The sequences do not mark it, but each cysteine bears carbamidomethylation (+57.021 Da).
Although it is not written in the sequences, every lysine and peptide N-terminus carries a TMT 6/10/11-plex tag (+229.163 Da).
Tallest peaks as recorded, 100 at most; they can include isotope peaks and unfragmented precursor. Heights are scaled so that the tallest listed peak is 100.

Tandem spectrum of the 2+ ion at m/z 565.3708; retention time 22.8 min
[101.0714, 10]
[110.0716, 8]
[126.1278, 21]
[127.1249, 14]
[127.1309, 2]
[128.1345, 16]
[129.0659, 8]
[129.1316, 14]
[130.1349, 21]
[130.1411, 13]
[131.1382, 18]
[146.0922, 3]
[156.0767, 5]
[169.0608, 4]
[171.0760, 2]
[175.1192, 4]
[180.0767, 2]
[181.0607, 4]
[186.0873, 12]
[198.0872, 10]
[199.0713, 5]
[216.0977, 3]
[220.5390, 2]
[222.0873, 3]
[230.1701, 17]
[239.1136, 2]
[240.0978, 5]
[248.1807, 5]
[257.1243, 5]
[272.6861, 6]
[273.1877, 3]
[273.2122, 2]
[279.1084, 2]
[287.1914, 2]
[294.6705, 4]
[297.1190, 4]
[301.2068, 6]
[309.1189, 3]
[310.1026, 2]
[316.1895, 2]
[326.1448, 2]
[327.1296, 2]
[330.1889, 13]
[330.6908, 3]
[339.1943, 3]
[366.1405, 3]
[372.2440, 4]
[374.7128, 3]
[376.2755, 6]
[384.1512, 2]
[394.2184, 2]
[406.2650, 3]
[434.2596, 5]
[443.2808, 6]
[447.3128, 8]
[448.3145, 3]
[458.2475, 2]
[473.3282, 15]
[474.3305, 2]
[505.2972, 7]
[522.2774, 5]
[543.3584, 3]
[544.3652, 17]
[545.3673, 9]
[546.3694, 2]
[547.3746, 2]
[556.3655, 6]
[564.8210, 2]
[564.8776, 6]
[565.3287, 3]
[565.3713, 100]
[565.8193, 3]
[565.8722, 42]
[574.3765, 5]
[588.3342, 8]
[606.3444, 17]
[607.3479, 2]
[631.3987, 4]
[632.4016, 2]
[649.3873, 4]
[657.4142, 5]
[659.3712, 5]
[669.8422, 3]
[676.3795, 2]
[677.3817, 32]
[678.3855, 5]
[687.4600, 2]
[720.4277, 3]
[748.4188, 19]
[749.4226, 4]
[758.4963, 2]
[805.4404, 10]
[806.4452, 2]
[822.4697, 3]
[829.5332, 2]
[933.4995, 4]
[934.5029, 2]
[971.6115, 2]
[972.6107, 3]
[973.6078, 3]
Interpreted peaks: 376.2755: y1 +K; 473.3282: y2 +P; 574.3765: y3 +T; 687.4600: y4 +I; 758.4963: y5 +A; 829.5332: y6 +A; 301.2068: b1 +A; 372.2440: b2 +A; 443.2808: b3 +A; 556.3655: b4 +I; 657.4142: b5 +T; 406.2650: y6-H2O++; 273.2122: a1; 565.3713: prec++; 230.1701: tag ion; 126.1278: tag reporter; 127.1249: tag reporter; 127.1309: tag reporter; 128.1345: tag reporter; 129.1316: tag reporter; 130.1349: tag reporter; 130.1411: tag reporter; 131.1382: tag reporter; 474.3305: y2 13C; 565.8722: prec++ 13C
Peptide: AAAITPK (confidence 85%); or other (confidence 15%)
Modifications: only the fixed ones
Formula: C46[13C]8H94N10[15N]2O13
Calculated monoisotopic mass: 1128.7272 Da
Mass error: -0.2 ppm
Matched intensity: 47%
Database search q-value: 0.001
Peptide ends: one end was not made by the enzyme
Stretches of unproven order: none

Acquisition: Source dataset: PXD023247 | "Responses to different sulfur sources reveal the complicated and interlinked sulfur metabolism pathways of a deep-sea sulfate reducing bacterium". Sample species: Oceanidesulfovibrio marinus. Recorded for this sample: run type: fraction series; strain: CS1; material: cells. Cleaved with trypsin. MS/MS on Q Exactive Plus, fragmentation by HCD.